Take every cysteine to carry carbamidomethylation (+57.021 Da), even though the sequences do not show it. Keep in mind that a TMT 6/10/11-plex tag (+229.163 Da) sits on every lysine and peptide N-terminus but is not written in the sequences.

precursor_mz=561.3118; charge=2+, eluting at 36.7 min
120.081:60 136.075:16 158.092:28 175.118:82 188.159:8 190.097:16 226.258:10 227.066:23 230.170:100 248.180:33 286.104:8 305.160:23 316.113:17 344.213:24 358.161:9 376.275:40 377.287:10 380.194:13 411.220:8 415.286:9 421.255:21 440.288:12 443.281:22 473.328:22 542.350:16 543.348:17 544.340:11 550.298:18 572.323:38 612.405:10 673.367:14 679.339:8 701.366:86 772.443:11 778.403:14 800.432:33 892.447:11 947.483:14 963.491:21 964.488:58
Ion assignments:
120.081	Imm-F
158.092	y1-17
175.118	y1
230.170	whole tag
305.160	y2-17
344.213	b1
358.161	internal VEE
415.286	a2
421.255	y3
443.281	b2
550.298	y4
572.323	b3
673.367	a4
679.339	y5
701.366	b4
772.443	a5
778.403	y6
800.432	b5
Candidates, best first:
  NVEEVFR (0.99)
Mods: only the fixed ones
Precursor error: +1.0 ppm
Matched intensity: 60%
From protein: Histone-lysine N-methyltransferase SETDB2 (SETDB2, Q96T68)
Species: Homo sapiens
Observed mass: 1120.609 Da
Stretches of unproven order: none

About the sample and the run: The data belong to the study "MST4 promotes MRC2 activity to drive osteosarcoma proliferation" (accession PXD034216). Species of origin: Homo sapiens. Experimental condition: strain: SaOS-2; material: osteosarcoma cells; tmt mix: MST4 overexpression and empty vector control, three replicates each. Digested with trypsin. Peptides were fragmented with HCD and the spectra were recorded on Orbitrap Fusion.